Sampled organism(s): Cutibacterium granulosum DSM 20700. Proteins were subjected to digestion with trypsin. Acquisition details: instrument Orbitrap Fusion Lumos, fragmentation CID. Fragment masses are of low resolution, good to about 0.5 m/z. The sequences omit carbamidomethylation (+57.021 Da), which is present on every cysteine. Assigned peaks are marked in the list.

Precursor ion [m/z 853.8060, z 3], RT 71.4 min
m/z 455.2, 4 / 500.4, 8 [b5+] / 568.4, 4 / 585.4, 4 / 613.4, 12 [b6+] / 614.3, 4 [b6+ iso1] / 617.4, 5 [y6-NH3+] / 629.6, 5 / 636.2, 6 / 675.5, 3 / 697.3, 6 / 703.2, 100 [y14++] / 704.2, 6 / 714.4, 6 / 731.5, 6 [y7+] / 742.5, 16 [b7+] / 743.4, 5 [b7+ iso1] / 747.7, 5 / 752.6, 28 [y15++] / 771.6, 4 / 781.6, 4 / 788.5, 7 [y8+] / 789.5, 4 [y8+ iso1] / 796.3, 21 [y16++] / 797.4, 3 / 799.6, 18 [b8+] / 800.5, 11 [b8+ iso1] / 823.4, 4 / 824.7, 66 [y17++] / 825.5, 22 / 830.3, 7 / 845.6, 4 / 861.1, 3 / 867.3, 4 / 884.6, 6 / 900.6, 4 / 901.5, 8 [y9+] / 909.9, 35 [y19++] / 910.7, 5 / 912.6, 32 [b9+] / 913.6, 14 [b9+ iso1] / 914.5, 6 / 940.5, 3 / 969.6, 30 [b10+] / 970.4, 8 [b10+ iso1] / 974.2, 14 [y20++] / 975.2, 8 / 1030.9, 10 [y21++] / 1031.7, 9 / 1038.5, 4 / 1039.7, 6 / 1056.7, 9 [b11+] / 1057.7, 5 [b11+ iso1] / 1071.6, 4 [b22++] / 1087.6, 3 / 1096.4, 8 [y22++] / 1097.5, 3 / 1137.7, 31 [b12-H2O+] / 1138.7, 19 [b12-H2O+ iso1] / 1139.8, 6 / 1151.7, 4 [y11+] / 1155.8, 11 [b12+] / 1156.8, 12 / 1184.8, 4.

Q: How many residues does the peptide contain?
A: Peptide length = 26 residues.

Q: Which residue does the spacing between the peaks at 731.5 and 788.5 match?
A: The spacing comes out at 57.0. That corresponds to glycine (G), residue mass 57.0.

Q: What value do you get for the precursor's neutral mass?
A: The neutral mass is 2558.396 Da, from (m/z − 1.00728) × 3.

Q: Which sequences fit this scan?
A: LAALMLEGLGSVPGVHILGPTDATAR
Reliability: high

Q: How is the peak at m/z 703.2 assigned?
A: m/z: 703.2 | Ion: y14++ | Description: the last 14 residues (PGVHILGPTDATAR), charge 2+

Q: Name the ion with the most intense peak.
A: Peak at m/z 703.2, assigned y14++: the last 14 residues (PGVHILGPTDATAR), charge 2+.

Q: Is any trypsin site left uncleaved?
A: No, none.